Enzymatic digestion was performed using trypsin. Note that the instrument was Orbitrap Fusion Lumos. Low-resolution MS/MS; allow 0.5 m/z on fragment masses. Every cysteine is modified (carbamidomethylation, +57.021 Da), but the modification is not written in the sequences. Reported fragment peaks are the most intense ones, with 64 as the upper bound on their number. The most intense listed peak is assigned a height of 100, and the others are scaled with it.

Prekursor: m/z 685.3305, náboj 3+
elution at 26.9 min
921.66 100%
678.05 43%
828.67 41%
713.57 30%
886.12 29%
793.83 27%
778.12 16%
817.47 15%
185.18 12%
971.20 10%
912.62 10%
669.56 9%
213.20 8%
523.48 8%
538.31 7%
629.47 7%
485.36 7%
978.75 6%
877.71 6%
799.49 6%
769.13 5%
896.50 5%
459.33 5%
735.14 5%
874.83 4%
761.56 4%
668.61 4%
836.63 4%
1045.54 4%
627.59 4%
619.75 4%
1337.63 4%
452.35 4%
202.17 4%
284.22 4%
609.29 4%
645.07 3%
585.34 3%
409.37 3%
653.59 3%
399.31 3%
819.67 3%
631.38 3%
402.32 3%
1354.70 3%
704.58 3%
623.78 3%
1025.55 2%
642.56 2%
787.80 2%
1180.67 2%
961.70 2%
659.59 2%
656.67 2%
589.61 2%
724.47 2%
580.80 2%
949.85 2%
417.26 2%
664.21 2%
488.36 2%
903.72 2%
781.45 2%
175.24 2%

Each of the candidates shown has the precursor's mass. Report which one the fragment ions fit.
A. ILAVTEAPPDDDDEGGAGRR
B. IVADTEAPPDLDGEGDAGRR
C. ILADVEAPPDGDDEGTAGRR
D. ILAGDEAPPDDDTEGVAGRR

B, i.e. IVADTEAPPDLDGEGDAGRR.

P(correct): 99%
What each peak is:
m/z 175.24: y1
m/z 459.33: y4
m/z 631.38: y6
m/z 817.47: y8
m/z 409.37: y8 2+
m/z 1045.54: y10
m/z 523.48: y10 2+
m/z 580.80: y11 2+
m/z 1354.70: y13
m/z 678.05: y13 2+
m/z 713.57: y14 2+
m/z 778.12: y15 2+
m/z 828.67: y16 2+
m/z 886.12: y17 2+
m/z 921.66: y18 2+
m/z 971.20: y19 2+
m/z 213.20: b2
m/z 284.22: b3
m/z 399.31: b4
m/z 799.49: y8-H2O
m/z 912.62: y18-H2O 2+
m/z 185.18: a2